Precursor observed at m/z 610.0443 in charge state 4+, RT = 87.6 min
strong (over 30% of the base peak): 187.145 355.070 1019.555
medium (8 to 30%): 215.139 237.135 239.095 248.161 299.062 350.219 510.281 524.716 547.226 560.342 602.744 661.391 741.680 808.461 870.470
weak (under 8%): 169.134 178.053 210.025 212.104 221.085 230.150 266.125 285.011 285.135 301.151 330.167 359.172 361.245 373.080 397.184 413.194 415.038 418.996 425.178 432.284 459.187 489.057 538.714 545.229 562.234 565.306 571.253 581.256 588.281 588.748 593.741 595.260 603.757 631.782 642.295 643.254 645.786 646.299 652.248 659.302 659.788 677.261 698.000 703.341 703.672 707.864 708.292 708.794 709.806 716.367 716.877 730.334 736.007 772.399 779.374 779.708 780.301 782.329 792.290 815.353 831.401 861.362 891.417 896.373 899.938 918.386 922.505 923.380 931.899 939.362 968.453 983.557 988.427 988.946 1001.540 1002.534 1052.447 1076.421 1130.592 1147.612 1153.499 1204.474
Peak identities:
* 248.161 = y(2)+ +TK
* 361.245 = y(3)+ +I
* 432.284 = y(4)+ +A
* 560.342 = y(6)+ +GA
* 661.391 = y(7)+ +T
* 808.461 = y(8)+ +F
* 922.505 = y(9)+ +N
* 1019.555 = y(10)+ +P
* 510.281 = y(10)++
* 1147.612 = y(11)+ +Q
* 716.367 = y(13)++ +FH
* 831.401 = y(15)++ +DD
* 899.938 = y(16)++ +H
* 968.453 = y(17)++ +H
* 703.341 = y(19)+++ +TA
* 741.680 = y(20)+++ +D
* 779.374 = y(21)+++ +L
* 215.139 = b(2)+ +TL
* 330.167 = b(3)+ +D
* 1153.499 = b(10)+
* 645.786 = b(11)++ +H
* 709.806 = b(12)++ +Q
* 815.353 = b(14)++ +PN
* 230.150 = y(2)-H2O+
* 1001.540 = y(10)-H2O+
* 1002.534 = y(10)-NH3+
* 1130.592 = y(11)-NH3+
* 565.306 = y(11)-H2O++
* 707.864 = y(13)-NH3++
* 891.417 = y(16)-NH3++
* 988.427 = b(9)-H2O+
* 187.145 = a(2)+
* 212.104 = int(PN)
* 266.125 = int(HQ)
* 285.135 = int(FH)
* 301.151 = int(TGAA)
* 359.172 = int(PNF)
* 413.194 = int(FHQ)
* 425.178 = int(DTAH)
* 588.281 = int(PNFTGA)
* 703.672 = y(19)+++ isotope
* 779.708 = y(21)+++ isotope
Proposed peptides:
- TLDTAHHDDFHQPNFTGAAITK (99%)
Calculated monoisotopic mass: 2436.1458 Da
Precursor mass error: +0.9 ppm
Observed mass: 2436.148 Da
Residues the ladder does not order: T4-A5, G17-A18, T21-K22

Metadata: The sample under study is from Arabidopsis thaliana. Co-immunoprecipitation with tagged NEXT complex subunits (ZCCHC8A, ZCCHC8B, RBM7) and SERRATE from Arabidopsis flowers was used to identify interaction partners, compared with control IPs in wild-type Col-0. The study tests whether SERRATE recruits the nuclear exosome targeting complex to degrade primary miRNA precursors. The peptides result from digestion with trypsin. Instrument | Q Exactive.